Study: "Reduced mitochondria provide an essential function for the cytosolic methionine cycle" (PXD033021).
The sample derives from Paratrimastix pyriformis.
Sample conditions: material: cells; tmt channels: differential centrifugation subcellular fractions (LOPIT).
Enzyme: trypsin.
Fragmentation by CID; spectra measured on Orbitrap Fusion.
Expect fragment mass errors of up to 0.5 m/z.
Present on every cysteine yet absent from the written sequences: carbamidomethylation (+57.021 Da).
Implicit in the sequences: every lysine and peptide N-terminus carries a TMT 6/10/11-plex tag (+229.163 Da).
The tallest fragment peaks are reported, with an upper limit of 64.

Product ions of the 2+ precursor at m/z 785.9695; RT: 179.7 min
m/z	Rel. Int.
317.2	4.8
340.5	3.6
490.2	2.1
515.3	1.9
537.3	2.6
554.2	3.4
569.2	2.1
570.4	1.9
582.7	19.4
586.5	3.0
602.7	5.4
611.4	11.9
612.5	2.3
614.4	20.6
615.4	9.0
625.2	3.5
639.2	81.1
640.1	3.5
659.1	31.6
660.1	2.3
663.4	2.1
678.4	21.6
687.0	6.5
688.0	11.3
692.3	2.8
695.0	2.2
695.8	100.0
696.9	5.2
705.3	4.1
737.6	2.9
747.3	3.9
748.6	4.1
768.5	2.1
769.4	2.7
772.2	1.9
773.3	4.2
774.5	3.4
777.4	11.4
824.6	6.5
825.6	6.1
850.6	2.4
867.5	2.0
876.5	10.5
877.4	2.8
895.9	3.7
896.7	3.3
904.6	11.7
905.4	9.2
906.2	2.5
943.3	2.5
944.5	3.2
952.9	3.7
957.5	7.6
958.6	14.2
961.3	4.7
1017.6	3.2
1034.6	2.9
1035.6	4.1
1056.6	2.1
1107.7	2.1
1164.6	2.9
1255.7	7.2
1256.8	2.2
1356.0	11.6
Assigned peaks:
537.3 y4
957.5 y8
1056.6 y9
317.2 b1
515.3 b3
614.4 b4
824.6 b6
1034.6 b8
586.5 a4
615.4 b4 M+1
Call: SPTVPLPIEILY - 0.70
Precursor neutral mass: 1569.924 Da